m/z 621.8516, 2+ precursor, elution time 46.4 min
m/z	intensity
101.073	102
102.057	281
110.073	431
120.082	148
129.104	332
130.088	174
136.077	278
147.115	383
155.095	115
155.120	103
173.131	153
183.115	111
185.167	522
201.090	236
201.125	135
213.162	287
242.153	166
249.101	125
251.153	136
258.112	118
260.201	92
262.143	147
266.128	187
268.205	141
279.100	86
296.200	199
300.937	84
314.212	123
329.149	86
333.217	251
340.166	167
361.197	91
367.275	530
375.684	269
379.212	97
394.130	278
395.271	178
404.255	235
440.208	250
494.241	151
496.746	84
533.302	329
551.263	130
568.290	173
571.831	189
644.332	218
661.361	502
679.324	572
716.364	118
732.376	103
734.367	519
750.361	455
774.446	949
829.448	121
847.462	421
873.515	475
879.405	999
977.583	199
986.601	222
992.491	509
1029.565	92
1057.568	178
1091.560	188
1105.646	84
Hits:
1) HQFISLQELK [90%]
Modifications: none | Elemental formula: C57H91N15O16 | Share of listed intensity explained: 16% | Cleavages seen: 4 of 9 | Residues whose order the peaks leave open: F3-E8
Fragment matches:
101.073	102	Imm-Q
102.057	281	Imm-E
110.073	431	Imm-H
120.082	148	Imm-F
129.104	332	y1-18
130.088	174	y1-17
136.077	278	unknown
147.115	383	y1
155.095	115	unknown
155.120	103	unknown
173.131	153	unknown
183.115	111	unknown
185.167	522	unknown
201.090	236	unknown
201.125	135	unknown
213.162	287	unknown
242.153	166	unknown
249.101	125	b2-17
251.153	136	unknown
258.112	118	unknown
260.201	92	y2
262.143	147	unknown
266.128	187	b2
268.205	141	unknown
279.100	86	unknown
296.200	199	unknown
300.937	84	unknown
314.212	123	unknown
329.149	86	unknown
333.217	251	unknown
340.166	167	unknown
361.197	91	unknown
367.275	530	unknown
375.684	269	unknown
379.212	97	unknown
394.130	278	unknown
395.271	178	unknown
404.255	235	unknown
440.208	250	unknown
494.241	151	unknown
496.746	84	unknown
533.302	329	unknown
551.263	130	unknown
568.290	173	unknown
571.831	189	unknown
644.332	218	unknown
661.361	502	unknown
679.324	572	unknown
716.364	118	unknown
732.376	103	unknown
734.367	519	unknown
750.361	455	unknown
774.446	949	unknown
829.448	121	unknown
847.462	421	unknown
873.515	475	unknown
879.405	999	unknown
977.583	199	y8
986.601	222	unknown
992.491	509	unknown
1029.565	92	unknown
1057.568	178	unknown
1091.560	188	unknown
1105.646	84	y9
Probably co-isolated: HLQDGQAELVLQEASVK (3+), giving 251.153 [b2]; 333.217 [y3]; 379.212 [b3]; 404.255 [y4]; 494.241 [b4]; 533.302 [y5]; 551.263 [b5]; 661.361 [y6]; 679.324 [b6]; 750.361 [b7]; 774.446 [y7]; 873.515 [y8]; 879.405 [b8]; 986.601 [y9]; 992.491 [b9]; 1091.560 [b10]

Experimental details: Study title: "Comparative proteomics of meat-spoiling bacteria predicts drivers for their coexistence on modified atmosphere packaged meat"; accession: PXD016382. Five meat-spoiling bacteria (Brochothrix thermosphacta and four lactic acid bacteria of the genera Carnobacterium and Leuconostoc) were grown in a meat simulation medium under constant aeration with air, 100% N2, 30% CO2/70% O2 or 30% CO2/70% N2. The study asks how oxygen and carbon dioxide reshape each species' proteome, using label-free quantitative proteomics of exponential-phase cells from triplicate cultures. The sample: material: bacterial cells; medium: meat simulation medium; time: exponential growth phase. The protease used was trypsin. Spectra from Q Exactive HF-X, fragmentation method HCD.